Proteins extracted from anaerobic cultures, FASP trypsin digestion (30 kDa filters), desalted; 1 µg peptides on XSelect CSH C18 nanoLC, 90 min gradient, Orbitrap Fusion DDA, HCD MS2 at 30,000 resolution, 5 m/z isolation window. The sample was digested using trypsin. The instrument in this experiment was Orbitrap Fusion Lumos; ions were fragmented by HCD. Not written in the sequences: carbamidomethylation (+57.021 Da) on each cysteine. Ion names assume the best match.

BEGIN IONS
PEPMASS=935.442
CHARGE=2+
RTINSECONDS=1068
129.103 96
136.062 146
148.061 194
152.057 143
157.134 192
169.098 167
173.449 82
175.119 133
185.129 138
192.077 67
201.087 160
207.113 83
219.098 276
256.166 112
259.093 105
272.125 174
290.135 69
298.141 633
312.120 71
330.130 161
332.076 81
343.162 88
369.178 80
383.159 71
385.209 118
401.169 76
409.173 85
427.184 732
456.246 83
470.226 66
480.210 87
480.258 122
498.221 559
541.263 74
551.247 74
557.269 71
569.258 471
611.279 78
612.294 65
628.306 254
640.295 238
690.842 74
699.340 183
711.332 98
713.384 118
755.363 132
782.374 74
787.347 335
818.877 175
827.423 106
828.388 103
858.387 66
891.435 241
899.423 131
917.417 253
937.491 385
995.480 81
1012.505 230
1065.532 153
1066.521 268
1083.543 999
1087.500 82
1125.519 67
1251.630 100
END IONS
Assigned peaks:
  148.06 y1 +E
  219.10 y2 +A
  290.14 y3 +A
  787.35 y8
  858.39 y9 +A
  185.13 b2 +AL
  256.17 b3 +A
  385.21 b4 +E
  456.25 b5 +A
  713.38 b7 +KE
  827.42 b8 +N
  1012.51 b11 +GGA
  1083.54 b12 +A
  1251.63 b14 +PA
  690.84 b15^2+ +E
  755.36 b16^2+ +E
  201.09 y2-18
  272.13 y3-18
  343.16 y4-18
  995.48 b11-17
  1065.53 b12-18
  1066.52 b12-17
  782.37 b17-17^2+
  157.13 a2
  298.14 PAE internal
  312.12 AEE-18 internal
  330.13 AEE internal
  369.18 APAE internal
  401.17 AEEA internal
  427.18 PAEE internal
  498.22 PAEEA internal
  569.26 PAEEAA internal
Sequence: ALAEAKENGGAAPAEEAAAE (confidence 0.99)
Formula: C77H124N22O32 | Intensity explained: 63% | Bonds covered: 14 of 19 | Residues whose order the peaks leave open: A1-L2, K6-E7, G9-A11, P13-A14